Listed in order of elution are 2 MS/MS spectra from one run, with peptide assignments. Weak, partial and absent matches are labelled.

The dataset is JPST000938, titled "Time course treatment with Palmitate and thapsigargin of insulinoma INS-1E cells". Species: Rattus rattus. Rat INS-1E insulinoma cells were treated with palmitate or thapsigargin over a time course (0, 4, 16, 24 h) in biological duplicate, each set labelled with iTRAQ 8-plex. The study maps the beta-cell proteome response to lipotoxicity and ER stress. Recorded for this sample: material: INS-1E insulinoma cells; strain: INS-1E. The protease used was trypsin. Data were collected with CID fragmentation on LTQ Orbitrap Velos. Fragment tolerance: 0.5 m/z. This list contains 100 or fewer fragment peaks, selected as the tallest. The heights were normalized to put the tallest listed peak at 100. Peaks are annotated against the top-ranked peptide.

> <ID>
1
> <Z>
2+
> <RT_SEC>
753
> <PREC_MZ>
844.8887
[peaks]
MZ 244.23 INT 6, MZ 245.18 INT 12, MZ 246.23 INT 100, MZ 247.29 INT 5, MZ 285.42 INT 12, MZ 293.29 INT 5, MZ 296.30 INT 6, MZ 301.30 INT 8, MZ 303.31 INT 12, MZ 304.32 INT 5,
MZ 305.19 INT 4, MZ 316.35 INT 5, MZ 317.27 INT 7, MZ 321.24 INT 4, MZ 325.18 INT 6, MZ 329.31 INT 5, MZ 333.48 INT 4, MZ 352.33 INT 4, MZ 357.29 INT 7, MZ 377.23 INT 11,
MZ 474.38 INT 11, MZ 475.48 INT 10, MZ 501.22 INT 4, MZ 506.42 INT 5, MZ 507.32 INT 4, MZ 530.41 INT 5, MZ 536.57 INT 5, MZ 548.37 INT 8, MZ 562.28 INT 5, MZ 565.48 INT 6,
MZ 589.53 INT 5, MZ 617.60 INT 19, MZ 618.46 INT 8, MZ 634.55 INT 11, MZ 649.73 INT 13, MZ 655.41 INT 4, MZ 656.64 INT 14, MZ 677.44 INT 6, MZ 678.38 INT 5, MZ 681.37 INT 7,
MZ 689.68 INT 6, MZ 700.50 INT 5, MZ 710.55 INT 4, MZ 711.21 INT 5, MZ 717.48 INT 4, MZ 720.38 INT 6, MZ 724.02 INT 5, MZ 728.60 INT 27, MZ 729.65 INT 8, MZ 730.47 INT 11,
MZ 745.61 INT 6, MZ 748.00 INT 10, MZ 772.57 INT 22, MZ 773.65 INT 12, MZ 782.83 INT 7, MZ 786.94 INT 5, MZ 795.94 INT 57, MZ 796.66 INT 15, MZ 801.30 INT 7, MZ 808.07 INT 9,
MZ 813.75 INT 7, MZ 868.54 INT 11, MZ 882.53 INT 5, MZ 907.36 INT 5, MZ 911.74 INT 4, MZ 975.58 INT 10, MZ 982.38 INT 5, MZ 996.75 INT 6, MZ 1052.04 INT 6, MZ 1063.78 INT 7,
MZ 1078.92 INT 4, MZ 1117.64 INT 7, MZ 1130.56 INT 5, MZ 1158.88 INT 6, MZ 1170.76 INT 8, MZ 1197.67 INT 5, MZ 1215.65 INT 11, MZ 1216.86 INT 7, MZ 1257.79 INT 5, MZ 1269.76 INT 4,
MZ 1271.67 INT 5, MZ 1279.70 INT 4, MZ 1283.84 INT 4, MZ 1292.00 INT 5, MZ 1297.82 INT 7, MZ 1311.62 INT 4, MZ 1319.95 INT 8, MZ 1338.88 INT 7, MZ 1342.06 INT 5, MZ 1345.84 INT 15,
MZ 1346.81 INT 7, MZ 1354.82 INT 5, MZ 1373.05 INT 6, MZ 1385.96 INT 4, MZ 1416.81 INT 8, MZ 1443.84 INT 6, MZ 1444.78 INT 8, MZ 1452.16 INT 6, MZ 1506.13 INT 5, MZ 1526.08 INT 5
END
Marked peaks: -
Call: not identified

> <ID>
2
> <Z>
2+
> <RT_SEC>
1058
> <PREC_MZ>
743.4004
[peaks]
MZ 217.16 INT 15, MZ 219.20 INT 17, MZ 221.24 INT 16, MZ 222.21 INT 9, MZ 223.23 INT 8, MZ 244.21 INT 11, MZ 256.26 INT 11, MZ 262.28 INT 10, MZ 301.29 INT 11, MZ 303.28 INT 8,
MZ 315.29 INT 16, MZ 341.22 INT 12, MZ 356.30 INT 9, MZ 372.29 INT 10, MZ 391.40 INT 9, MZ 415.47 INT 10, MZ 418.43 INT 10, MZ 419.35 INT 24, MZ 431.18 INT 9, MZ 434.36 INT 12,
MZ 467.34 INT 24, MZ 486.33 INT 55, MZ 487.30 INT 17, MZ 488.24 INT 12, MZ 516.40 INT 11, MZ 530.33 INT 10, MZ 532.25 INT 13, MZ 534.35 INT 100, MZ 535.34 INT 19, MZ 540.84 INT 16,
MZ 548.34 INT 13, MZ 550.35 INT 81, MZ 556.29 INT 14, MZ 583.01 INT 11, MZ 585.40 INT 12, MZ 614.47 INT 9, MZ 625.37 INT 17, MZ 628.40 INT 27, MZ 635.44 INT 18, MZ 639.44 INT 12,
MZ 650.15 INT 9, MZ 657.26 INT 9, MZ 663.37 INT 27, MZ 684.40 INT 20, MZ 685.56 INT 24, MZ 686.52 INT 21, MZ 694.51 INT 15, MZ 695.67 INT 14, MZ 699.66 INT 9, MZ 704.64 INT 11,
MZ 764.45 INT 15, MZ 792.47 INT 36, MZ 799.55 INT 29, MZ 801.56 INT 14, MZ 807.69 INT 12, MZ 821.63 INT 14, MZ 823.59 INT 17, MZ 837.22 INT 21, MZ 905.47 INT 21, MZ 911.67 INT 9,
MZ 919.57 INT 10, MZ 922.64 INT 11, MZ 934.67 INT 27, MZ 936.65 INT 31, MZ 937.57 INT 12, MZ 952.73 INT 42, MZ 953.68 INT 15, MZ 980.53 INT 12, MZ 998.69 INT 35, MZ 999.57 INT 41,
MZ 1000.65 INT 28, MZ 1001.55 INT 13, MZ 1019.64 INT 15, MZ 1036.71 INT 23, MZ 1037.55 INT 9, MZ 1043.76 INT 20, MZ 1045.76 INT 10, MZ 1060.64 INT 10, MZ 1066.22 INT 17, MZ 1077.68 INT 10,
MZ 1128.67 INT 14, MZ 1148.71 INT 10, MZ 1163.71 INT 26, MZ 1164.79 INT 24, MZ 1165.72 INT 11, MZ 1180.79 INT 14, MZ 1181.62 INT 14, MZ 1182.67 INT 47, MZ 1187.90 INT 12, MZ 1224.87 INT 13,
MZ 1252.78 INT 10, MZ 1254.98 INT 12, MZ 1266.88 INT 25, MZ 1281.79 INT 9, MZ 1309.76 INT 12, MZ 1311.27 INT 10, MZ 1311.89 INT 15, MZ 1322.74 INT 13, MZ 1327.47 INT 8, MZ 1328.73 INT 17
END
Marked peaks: -
Call: unknown